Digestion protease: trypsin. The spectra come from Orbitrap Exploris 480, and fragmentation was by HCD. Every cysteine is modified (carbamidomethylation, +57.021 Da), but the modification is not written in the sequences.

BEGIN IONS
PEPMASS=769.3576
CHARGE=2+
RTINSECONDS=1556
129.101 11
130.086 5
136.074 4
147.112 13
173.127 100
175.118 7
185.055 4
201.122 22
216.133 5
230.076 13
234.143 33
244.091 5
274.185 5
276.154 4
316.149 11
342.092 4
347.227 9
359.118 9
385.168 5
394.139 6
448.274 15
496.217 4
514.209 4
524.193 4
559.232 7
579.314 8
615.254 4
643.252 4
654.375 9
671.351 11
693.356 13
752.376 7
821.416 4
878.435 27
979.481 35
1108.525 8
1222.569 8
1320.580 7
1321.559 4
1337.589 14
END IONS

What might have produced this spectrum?
SIDNETGQNMTISK
Estimated confidence: 99%
Also possible: none in contention

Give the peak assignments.
173.127: a2, 979.481: y9, 234.143: y2, 878.435: y8, 201.122: b2, 448.274: y4, 1337.589: y12, 230.076: int DN, 147.112: y1, 693.356: y6, 129.101: y1-H2O, 316.149: b3, 347.227: y3, 359.118: int DNE, 1108.525: y10, 579.314: y5, 1222.569: y11, 559.232: b5, 244.091: int NE, 216.133: y2-H2O, 130.086: y1-NH3, 821.416: y7, 643.252: b6-NH3

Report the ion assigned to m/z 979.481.
What appears at m/z 979.481 is y9, namely the last 9 residues (TGQNMTISK), charge 1+.

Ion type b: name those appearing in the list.
b2, b3 and b5.